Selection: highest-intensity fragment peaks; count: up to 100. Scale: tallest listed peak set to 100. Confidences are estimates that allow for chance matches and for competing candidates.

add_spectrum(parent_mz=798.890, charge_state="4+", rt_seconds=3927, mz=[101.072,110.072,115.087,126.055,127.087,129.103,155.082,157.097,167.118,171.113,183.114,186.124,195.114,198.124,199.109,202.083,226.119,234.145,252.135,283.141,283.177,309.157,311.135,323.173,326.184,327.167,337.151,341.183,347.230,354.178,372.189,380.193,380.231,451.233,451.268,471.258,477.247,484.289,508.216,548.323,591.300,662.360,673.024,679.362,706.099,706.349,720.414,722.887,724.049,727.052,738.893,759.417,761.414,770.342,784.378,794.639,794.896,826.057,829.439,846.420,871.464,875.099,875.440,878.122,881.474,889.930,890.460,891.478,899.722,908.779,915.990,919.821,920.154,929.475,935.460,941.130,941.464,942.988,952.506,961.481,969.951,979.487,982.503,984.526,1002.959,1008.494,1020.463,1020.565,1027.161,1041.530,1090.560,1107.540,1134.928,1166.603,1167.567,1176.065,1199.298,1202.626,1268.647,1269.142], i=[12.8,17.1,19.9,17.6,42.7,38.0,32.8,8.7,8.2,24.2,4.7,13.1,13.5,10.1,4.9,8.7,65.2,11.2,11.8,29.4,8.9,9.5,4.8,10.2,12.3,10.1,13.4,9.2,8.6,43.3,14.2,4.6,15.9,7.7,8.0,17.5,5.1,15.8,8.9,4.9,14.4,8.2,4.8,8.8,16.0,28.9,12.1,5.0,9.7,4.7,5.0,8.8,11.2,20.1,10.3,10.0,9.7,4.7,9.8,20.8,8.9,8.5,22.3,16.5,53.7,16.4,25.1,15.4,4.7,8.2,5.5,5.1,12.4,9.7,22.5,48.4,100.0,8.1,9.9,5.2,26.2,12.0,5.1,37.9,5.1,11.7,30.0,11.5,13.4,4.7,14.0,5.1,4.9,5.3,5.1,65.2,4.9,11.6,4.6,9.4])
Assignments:
- 234.145: y2 +SK
- 347.230: y3 +I
- 484.289: y4 +H
- 720.414: y6 +HV
- 1020.565: y9 +NSV
- 722.887: y13++
- 846.420: y15++ +SC[+57.0215]
- 889.930: y16++ +S
- 969.951: y17++ +C[+57.0215]
- 1176.065: y21++
- 784.378: y21+++
- 875.099: y24+++ +SGK
- 908.779: y25+++ +T
- 941.130: y26+++ +P
- 1027.161: y29+++ +GSN
- 171.113: b2 +LG
- 372.189: b4 +SN
- 129.103: y1-H2O
- 283.177: y5-H2O++
- 354.178: b4-H2O
- 451.233: b5-H2O
- 794.639: p-NH3++++
- 471.258: PTSGK internal
- 110.072: imm H
- 794.896: p-NH3++++ isotope
- 875.440: y24+++ isotope
- 941.464: y26+++ isotope
Assignment: LGSNPTSGKPTITC[+57.0215]SSC[+57.0215]SSHINSVHVHISK
How sure: 0.90
Calculated mass: 3191.5452 Da
Backbone bonds with an ion: 15 of 29
Taxon: Homo sapiens
Stretches of unproven order: S3-N4, S7-K9, P10-T13, S16-C17, S18-I21, N22-V24, H25-V26, S29-K30

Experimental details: The sample comes from Homo sapiens. Conditions of this sample: material: stimulated saliva; extract: LysC and trypsin digest; method: nano-LC C18 reversed phase, Q Exactive HF, top12 DDA HCD. Protease used: trypsin. The technique used to fragment the peptides was HCD.